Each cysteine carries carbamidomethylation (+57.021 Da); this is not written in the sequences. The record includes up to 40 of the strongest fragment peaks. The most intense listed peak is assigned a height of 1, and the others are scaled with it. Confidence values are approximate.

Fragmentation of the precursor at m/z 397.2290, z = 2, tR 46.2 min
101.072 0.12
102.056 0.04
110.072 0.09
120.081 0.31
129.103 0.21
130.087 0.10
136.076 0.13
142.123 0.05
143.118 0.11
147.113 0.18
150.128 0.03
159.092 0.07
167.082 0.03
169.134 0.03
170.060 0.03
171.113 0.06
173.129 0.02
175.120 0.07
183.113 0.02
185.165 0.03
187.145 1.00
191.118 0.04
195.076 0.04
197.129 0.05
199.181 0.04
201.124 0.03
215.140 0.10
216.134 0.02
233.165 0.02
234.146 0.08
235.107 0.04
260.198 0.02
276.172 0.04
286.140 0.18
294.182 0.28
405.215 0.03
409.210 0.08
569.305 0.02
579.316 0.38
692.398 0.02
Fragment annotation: F immonium = 120.08 | y1-18 = 129.10 | y1-17 = 130.09 | int IG-28 = 143.12 | y1 = 147.11 | int IG = 171.11 | a2 = 187.15 | b2-18 = 197.13 | b2 = 215.14 | y2-18 = 276.17 | int GID = 286.14 | y2 = 294.18 | y3 = 409.21 | y5 = 579.32 | y6 = 692.40
Peptide candidates: {"TIGIDFK": "confident, 99%"}
Modified residues: none
Chemical formula: C37H60N8O11
Error: +6.7 ppm
Explained intensity: 73%
Bonds covered: 5 of 6
Observed mass: 792.443 Da
Cleavage: one end was not made by the enzyme
Order taken from the database: G3-I4

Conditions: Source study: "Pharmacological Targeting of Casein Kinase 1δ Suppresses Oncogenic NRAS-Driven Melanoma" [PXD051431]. organism=Homo sapiens. Recorded for this sample: strain: SK-MEL-103; material: cells; treatment: bait: FLAG-S-NRAS Q61R; extract: tandem affinity purification (anti-FLAG then S-protein). Protease used: trypsin. Note that the data were acquired on Q Exactive with HCD fragmentation.